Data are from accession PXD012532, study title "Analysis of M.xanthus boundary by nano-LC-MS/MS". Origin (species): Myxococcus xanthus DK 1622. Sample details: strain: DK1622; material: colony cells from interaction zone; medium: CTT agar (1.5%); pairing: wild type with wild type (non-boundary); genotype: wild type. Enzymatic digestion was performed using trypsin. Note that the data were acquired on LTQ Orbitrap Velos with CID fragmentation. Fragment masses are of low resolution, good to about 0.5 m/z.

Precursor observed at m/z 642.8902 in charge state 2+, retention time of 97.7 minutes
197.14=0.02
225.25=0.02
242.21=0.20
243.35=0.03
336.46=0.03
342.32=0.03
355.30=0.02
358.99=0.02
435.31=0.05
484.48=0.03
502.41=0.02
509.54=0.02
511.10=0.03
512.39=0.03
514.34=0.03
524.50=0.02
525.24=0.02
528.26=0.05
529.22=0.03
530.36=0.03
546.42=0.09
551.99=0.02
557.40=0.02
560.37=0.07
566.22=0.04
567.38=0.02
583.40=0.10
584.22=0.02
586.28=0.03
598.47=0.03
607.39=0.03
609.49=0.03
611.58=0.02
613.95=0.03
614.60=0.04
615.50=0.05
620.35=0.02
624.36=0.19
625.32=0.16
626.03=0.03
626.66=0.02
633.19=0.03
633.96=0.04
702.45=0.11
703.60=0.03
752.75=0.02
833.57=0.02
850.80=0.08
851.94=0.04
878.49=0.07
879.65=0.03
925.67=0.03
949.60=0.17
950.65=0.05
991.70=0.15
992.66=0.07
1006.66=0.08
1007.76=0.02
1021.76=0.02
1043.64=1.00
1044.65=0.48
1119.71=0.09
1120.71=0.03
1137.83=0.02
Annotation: 225.25 [b2-NH3], 242.21 [b2], 435.31 [y4], 583.40 [b5], 584.22 [b5 iso1], 633.96 [parent-H2O 2+], 702.45 [y7], 703.60 [y7 iso1], 833.57 [b8-NH3], 949.60 [b9], 950.65 [b9 iso1], 1006.66 [b10], 1007.76 [b10 iso1], 1043.64 [y10], 1044.65 [y10 iso1], 1119.71 [b11], 1120.71 [b11 iso1]
Likeliest peptide: LKPPFPAVVGLF
ID confidence: 99%
Elemental formula: C66H101N13O13 | Monoisotopic mass: 1283.7642 Da | Mass error: +1.3 ppm | Backbone bonds with an ion: 6 of 11 | Protein match: NADH-quinone oxidoreductase subunit F (MXAN_1085, Q1DDC8) | Residues: 195-206 | Organism: Myxococcus xanthus | Measured neutral mass: 1283.766 Da | Cleavage: one end was not made by the enzyme | Stretches of unproven order: L1-K2, P3-F5, P6-V8